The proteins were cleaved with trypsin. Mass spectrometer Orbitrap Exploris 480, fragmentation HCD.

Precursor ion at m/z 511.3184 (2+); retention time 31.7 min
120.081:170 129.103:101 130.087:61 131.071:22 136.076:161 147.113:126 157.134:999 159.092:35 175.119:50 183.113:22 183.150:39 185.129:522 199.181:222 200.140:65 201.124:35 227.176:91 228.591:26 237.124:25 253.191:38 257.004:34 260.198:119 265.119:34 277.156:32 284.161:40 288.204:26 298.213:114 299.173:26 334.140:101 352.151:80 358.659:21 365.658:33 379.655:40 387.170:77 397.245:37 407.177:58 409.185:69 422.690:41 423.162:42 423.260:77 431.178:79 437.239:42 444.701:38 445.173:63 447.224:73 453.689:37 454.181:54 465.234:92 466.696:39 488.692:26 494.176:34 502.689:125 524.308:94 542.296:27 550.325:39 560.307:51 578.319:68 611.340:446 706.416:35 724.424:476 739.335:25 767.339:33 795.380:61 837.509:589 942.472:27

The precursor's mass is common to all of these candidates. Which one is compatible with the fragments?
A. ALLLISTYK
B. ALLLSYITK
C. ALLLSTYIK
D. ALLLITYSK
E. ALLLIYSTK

C
Matched b and y ions per candidate: 6 for A, 7 for B, 9 for C, 6 for D and 6 for E.

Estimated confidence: 99%
Fragment ions: {"129.103": "y1-H2O", "130.087": "y1-NH3", "136.076": "imm Y", "147.113": "y1", "157.134": "a2", "183.113": "internal LS-H2O", "185.129": "b2", "199.181": "internal LL-CO", "201.124": "internal LS", "227.176": "internal LL", "237.124": "internal TY-CO", "260.198": "y2", "265.119": "internal TY", "277.156": "internal YI", "298.213": "b3", "334.140": "internal STY-H2O", "352.151": "internal STY", "423.260": "y3", "465.234": "internal LSTY", "524.308": "y4", "611.340": "y5", "706.416": "y6-H2O", "724.424": "y6", "837.509": "y7"}